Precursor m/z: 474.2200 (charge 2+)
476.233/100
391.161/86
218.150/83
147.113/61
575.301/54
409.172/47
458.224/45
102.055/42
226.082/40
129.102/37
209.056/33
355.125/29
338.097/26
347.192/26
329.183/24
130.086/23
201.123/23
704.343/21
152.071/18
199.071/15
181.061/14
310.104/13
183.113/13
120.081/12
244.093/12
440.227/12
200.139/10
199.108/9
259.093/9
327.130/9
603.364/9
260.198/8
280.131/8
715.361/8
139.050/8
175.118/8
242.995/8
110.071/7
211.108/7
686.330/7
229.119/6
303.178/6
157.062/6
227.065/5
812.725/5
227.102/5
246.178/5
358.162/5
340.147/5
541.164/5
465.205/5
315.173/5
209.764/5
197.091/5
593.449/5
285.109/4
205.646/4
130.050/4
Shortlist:
1) ENEVEEAK 99%
Modified residues: none | Calculated monoisotopic mass: 946.4244 Da | Precursor error: +1.2 ppm | Matched intensity: 61% | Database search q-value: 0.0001 | Source protein: SERPINE1 mRNA-binding protein 1 isoform X1 (serbp1a, F1Q5Q3) | Organism: Danio rerio | Measured neutral mass: 946.425 Da
Labelled peaks: a1 (102.055) | y1-H2O (129.102) | y1-NH3 (130.086) | y1 (147.113) | y2-H2O (200.139) | y2-NH3 (201.123) | int. EV-H2O (211.108) | y2 (218.150) | b2-H2O (226.082) | b2-NH3 (227.065) | int. EV (229.119) | b2 (244.093) | int. EE (259.093) | y3-H2O (329.183) | int. EVE-H2O (340.147) | y3 (347.192) | b3-H2O (355.125) | int. EVE (358.162) | y4-H2O (458.224) | y4 (476.233) | y5 (575.301) | y6-H2O (686.330) | y6 (704.343)

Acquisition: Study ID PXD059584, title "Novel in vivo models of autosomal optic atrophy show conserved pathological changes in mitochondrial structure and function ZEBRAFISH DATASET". The sample analysed here came from Danio rerio. Conditions of this sample: material: larval heads. Proteolytic enzyme: trypsin. These spectra were measured on Q Exactive. These are deconvoluted peaks, so an ion of higher charge, the precursor included, can appear at its 1+ m/z.